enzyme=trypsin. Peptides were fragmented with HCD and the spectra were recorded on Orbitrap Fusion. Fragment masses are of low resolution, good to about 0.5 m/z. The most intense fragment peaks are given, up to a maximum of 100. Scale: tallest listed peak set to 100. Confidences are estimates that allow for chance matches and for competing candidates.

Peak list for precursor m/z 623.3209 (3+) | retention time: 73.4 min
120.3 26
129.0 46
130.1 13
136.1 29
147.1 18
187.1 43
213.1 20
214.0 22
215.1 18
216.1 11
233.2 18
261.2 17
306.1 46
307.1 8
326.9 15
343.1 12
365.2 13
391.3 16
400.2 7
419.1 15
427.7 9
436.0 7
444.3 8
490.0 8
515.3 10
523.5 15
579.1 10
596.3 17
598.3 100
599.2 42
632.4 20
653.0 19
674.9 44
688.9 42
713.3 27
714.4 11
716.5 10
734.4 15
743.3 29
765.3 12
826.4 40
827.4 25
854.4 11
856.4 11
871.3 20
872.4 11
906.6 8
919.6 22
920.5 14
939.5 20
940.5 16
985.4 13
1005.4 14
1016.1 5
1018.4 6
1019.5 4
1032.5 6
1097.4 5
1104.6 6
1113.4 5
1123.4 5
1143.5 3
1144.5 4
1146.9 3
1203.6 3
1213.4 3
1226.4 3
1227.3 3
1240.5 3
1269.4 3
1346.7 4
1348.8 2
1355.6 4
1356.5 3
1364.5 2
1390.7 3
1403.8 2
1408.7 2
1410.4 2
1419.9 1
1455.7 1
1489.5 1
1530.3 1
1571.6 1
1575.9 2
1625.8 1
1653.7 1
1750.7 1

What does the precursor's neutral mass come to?
Result 1866.941 Da; calc: (m/z − 1.00728) × 3.

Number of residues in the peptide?
16 residues.

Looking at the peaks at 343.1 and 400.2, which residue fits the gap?
A gap of 57.1 fits glycine (G), residue mass 57.0.

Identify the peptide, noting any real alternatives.
TIQGLEIELQSQYSMK [99%]

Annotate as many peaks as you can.
129.0,y1-H2O
136.1,Y immonium
147.1,y1
187.1,a2
261.2,y2-NH3
343.1,b3
365.2,y3
400.2,b4
598.3,b11-H2O++
743.3,y6
854.4,y7-NH3
871.3,y7
872.4,y7 iso1
1113.4,y9
1226.4,y10
1355.6,y11
1356.5,y11 iso1
1653.7,y14

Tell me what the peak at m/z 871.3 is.
At m/z 871.3 the ion is y7, which denotes the last 7 residues (QSQYSMK), charge 1+.

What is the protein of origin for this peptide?
Keratin, type I cytoskeletal 19 (krt19.S, Q05AX6), residues 341 to 356 (other genes whose proteins hold it: 1).

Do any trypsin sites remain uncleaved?
No, none.